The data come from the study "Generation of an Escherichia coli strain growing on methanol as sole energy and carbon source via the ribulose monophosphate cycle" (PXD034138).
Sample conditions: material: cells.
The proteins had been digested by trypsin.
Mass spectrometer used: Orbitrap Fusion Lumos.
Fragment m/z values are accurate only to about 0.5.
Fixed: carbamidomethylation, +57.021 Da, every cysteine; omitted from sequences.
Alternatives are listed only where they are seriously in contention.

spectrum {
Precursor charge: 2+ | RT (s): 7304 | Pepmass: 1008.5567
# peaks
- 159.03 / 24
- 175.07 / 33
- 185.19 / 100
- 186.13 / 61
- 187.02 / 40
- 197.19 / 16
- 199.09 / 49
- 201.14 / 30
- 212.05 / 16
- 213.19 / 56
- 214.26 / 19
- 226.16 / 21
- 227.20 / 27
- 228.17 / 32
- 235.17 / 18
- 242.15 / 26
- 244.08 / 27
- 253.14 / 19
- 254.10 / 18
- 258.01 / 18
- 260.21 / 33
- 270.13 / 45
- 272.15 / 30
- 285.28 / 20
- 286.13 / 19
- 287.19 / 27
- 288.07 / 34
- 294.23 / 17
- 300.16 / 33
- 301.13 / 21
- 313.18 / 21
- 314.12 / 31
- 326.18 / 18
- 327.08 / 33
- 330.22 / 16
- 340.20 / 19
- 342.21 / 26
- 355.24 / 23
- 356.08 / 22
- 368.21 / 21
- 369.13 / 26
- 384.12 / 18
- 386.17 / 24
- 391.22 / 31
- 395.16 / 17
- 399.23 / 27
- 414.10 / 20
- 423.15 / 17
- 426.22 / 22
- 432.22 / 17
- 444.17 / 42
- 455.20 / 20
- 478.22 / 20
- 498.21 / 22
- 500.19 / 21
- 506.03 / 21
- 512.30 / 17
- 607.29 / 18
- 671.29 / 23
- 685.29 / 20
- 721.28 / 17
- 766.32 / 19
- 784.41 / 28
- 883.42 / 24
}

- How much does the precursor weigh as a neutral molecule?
  The expression (m/z − 1.00728) × 2 evaluates to 2015.099 Da.

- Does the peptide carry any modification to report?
  Modifications to report: none.

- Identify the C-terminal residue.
  Lysine (K).

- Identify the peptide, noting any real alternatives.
  LVGETGKVVLADINESMLK - very high, 99%

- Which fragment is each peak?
  y2 (260.21) | y3 (391.22) | y4 (478.22) | y5 (607.29) | y6 (721.28) | b2 (213.19) | b3 (270.13) | b4 (399.23) | b5 (500.19) | b7 (685.29) | b8 (784.41) | a2 (185.19) | a3 or y2-H2O (242.15)